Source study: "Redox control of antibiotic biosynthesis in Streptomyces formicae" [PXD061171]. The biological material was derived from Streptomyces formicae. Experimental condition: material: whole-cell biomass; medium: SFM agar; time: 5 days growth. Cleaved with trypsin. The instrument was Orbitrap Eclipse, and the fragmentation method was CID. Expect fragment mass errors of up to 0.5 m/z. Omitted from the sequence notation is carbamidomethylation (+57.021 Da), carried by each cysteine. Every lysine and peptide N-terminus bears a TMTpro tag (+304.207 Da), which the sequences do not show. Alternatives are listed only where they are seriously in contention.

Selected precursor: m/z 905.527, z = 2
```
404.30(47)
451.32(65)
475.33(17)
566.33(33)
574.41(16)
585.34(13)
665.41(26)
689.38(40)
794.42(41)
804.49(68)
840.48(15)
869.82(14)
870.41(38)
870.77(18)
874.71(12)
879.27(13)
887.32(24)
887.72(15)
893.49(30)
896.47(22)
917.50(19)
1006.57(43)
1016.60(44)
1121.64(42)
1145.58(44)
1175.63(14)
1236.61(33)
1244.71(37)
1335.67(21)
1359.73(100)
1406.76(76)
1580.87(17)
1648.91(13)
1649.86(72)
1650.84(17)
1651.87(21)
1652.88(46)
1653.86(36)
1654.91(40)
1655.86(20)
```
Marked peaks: 451.32 (y1 +K); 566.33 (y2 +D); 665.41 (y3 +V); 794.42 (y4 +E); 893.49 (y5 +V); 1006.57 (y6 +I); 1121.64 (y7 +D); 1236.61 (y8 +D); 1335.67 (y9 +V); 1406.76 (y10 +A); 404.30 (b1 +V); 475.33 (b2 +A); 574.41 (b3 +V); 689.38 (b4 +D); 804.49 (b5 +D); 917.50 (b6 +I); 1016.60 (b7 +V); 1145.58 (b8 +E); 1244.71 (b9 +V); 1359.73 (b10 +D); 896.47 (precursor-18^2)
Likeliest peptide: VAVDDIVEVDK (prob. 0.99)
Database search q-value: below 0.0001; Organism: Streptomyces formicae